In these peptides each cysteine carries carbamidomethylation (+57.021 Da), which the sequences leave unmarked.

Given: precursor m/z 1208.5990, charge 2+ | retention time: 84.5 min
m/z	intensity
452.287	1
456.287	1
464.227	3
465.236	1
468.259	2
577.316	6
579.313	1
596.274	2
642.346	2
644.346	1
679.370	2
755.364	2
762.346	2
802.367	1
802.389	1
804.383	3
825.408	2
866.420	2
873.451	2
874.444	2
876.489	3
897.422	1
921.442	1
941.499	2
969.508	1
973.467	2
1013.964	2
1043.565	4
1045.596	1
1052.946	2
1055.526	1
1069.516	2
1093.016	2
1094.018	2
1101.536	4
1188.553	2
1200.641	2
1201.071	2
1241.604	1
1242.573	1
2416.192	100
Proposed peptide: LTQLGECVAESANPAANLIWMK
Assignment confidence: very likely, 90%
Also possible: none
Chemical formula: C105H170N28O33S2
Calculated monoisotopic mass: 2415.1927 Da
Precursor mass error: -3.8 ppm
Bonds covered: 8 of 21
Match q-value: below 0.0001
Observed mass: 2415.183 Da
Interpreted peaks: 456.29 [b4], 464.23 [y3], 577.32 [y4], 642.35 [b6], 802.37 [b7], 1043.57 [y9], 1093.02 [y20-NH3²⁺], 1101.54 [b10], 1188.55 [b11], 1241.60 [b12-H2O], 1242.57 [b12-NH3], 2416.19 [p]

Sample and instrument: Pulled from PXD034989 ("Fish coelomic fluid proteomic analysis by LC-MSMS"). The protease here was trypsin. Instrument for these spectra: timsTOF Pro.